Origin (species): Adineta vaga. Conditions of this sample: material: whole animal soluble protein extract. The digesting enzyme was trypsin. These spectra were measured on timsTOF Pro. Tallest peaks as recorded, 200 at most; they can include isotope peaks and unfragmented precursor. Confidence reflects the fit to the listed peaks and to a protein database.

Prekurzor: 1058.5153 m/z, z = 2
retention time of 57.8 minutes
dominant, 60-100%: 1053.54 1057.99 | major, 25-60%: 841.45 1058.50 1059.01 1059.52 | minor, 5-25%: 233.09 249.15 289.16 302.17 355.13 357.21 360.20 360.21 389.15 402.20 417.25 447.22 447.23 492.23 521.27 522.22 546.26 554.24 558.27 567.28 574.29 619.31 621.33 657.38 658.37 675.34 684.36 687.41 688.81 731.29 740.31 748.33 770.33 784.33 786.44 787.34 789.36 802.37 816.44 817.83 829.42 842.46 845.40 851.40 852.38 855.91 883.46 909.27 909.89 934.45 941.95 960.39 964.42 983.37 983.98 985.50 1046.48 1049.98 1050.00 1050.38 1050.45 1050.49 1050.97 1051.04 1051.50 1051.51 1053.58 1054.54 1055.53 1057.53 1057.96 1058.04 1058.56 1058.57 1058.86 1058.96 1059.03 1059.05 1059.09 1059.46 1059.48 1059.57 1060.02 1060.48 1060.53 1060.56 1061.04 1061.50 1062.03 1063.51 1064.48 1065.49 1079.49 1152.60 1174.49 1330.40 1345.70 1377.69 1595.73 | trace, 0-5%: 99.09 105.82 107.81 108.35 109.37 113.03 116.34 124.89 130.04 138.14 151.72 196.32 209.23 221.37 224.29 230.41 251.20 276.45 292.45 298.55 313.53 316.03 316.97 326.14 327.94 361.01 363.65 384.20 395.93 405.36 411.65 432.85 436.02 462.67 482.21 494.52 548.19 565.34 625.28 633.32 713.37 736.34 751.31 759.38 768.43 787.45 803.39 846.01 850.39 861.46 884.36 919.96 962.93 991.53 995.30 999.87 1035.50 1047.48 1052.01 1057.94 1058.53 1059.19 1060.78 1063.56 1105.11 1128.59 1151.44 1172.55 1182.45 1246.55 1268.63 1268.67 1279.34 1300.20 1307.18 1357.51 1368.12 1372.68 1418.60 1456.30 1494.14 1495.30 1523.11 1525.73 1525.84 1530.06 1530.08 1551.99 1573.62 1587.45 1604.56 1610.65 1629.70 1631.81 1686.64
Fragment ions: 289.16 [y2], 360.20 [y3], 447.23 [y4], 657.38 [y6], 841.45 [y8], 1053.54 [y10], 1152.60 [y11], 850.39 [b7], 964.42 [b8], 1063.51 [b9], 1035.50 [y10-H2O], 1377.69 [y13-H2O], 803.39 [y15-H2O²⁺], 574.29 [b5-H2O], 1046.48 [b9-NH3], 1050.00 [prec-NH3²⁺], 1047.48 [b9-NH3 13C], 1054.54 [y10 13C]
Putative IDs: {"LYSEVEENVPDPSPLSANR": "fairly confident, 90%"}
Monoisotopic mass: 2115.0120 Da
Precursor error: +1.9 ppm
Backbone bonds with an ion: 8 of 18
Protein: E3 ubiquitin-protein ligase (EDS130_LOCUS21662, A0A813TTJ1)
Location: 709-727
Neutral mass: 2115.016 Da
Residues the ladder does not order: L1-E7, P10-D11, P12-S13, P14-L15, N18-R19